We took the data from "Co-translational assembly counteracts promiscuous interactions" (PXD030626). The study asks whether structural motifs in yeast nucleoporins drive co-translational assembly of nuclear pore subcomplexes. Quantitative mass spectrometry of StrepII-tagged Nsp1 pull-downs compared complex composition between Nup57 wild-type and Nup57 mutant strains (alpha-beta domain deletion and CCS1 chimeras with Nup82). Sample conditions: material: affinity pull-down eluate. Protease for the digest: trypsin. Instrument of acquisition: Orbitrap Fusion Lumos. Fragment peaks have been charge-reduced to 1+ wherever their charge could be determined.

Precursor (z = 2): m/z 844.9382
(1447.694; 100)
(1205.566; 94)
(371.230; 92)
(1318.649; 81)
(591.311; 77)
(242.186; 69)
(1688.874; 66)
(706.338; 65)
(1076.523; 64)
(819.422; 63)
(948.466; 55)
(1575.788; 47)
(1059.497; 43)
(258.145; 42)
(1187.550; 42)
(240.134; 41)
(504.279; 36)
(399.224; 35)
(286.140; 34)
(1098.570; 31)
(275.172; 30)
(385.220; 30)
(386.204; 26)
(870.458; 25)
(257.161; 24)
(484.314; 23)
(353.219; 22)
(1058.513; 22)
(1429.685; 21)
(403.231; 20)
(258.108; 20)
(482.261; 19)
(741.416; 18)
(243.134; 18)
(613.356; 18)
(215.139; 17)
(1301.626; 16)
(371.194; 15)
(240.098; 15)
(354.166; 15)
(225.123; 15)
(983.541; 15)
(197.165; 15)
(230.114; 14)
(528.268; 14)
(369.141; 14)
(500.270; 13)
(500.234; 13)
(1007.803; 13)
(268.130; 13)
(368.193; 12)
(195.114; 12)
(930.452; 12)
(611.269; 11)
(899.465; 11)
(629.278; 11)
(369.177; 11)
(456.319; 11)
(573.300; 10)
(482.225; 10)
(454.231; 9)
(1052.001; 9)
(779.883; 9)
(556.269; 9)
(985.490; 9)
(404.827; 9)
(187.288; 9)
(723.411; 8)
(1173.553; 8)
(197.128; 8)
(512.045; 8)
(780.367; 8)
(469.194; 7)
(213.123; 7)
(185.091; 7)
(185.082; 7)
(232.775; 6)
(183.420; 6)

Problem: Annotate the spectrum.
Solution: 275.17 (y2 +QK) | 403.23 (y3 +Q) | 504.28 (y4 +T) | 591.31 (y5 +S) | 706.34 (y6 +D) | 819.42 (y7 +L) | 948.47 (y8 +E) | 1076.52 (y9 +Q) | 1205.57 (y10 +E) | 1318.65 (y11 +L) | 1447.69 (y12 +E) | 1575.79 (y13 +K) | 242.19 (b2 +LK) | 371.23 (b3 +E) | 484.31 (b4 +L) | 613.36 (b5 +E) | 741.42 (b6 +Q) | 870.46 (b7 +E) | 983.54 (b8 +L) | 1098.57 (b9 +D) | 257.16 (y2-H2O) | 258.15 (y2-NH3) | 385.22 (y3-H2O) | 386.20 (y3-NH3) | 573.30 (y5-H2O) | 930.45 (y8-H2O) | 1058.51 (y9-H2O) | 1059.50 (y9-NH3) | 1187.55 (y10-H2O) | 1301.63 (y11-NH3) | 1429.69 (y12-H2O) | 779.88 (y13-NH3^2) | 353.22 (b3-H2O) | 723.41 (b6-H2O) | 456.32 (a4) | 1688.87 (p) | 215.14 (internal EL-CO) | 225.12 (internal EL-H2O) | 230.11 (internal TQ) | 240.10 (internal EQ-H2O) | 243.13 (internal EL) | 258.11 (internal EQ) | 371.19 (internal LEQ) | 500.23 (internal ELEQ) | 500.27 (internal KELE)

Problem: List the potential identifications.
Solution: LKELEQELDSTQQK [0.99]

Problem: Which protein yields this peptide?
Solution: Intracellular protein transport protein USO1 (USO1, P25386), residues 1640 to 1653.